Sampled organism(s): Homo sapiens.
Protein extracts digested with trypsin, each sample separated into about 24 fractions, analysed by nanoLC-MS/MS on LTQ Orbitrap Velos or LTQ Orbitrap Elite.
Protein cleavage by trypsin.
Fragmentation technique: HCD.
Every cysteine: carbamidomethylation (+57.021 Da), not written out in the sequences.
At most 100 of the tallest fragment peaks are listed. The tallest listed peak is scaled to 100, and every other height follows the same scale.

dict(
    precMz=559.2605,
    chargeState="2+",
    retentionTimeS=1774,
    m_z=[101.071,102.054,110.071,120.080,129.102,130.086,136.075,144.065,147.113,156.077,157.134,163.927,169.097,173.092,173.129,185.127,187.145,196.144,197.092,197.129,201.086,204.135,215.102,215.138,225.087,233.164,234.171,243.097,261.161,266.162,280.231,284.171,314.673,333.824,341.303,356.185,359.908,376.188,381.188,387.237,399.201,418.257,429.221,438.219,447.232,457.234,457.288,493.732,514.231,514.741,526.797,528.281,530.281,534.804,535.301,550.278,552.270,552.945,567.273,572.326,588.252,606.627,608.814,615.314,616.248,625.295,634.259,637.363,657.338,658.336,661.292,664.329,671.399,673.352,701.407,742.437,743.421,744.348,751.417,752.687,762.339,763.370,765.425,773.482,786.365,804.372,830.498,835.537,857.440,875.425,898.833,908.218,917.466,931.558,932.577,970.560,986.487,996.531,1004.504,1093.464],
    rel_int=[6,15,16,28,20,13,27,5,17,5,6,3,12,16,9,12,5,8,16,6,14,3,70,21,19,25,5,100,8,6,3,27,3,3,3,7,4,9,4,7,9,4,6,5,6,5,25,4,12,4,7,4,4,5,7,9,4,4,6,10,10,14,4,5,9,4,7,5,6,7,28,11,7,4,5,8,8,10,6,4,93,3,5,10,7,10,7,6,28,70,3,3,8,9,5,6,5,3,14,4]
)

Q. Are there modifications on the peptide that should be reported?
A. Yes. On the peptide: acetylation on the N-terminus.

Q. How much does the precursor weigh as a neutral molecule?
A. Multiplying (m/z − 1.00728) by 2 gives a neutral mass of 1116.506 Da.

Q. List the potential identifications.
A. (ac)-AEITFDDHK - 0.99

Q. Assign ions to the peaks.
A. [(147.113, "y1"), (284.171, "y2"), (399.201, "y3"), (514.231, "y4"), (661.292, "y5"), (762.339, "y6"), (875.425, "y7"), (438.219, "y7++"), (243.097, "b2"), (356.185, "b3"), (457.234, "b4"), (129.102, "y1-H2O"), (130.086, "y1-NH3"), (266.162, "y2-H2O"), (381.188, "y3-H2O"), (493.732, "y8-H2O++"), (225.087, "b2-H2O"), (215.102, "a2"), (187.145, "IT-CO internal"), (197.129, "IT-H2O internal"), (215.138, "IT internal"), (102.054, "imm. E"), (110.071, "imm. H"), (120.080, "imm. F")]